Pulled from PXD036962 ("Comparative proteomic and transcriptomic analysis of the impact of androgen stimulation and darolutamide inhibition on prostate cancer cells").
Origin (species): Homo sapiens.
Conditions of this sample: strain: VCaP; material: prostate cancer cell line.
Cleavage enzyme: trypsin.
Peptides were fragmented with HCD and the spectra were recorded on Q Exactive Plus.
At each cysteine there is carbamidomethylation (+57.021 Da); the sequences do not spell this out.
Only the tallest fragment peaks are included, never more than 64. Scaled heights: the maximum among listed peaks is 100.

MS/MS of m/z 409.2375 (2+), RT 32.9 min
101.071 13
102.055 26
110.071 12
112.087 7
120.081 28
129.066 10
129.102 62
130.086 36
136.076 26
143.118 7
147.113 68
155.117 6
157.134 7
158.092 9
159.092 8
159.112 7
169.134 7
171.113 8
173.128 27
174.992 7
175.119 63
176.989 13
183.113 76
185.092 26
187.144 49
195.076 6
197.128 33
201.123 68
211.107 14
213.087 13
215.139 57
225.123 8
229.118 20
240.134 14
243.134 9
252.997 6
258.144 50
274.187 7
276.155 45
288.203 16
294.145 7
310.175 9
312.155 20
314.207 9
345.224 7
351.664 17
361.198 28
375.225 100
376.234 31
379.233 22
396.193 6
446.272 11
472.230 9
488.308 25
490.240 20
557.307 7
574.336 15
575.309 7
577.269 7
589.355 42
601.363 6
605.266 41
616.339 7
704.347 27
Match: EVTIVEK (confidence 0.99)
Elemental formula: C36H64N8O13
Precursor mass error: +1.4 ppm
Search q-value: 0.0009
Stretches of unproven order: E1-V2
Marked peaks:
m/z 102.055: a1
m/z 129.102: y1-H2O
m/z 130.086: y1-NH3
m/z 147.113: y1
m/z 201.123: a2
m/z 211.107: b2-H2O
m/z 229.118: b2
m/z 258.144: y2-H2O
m/z 276.155: y2
m/z 312.155: b3-H2O
m/z 314.207: int. VTI
m/z 375.225: y3
m/z 488.308: y4
m/z 589.355: y5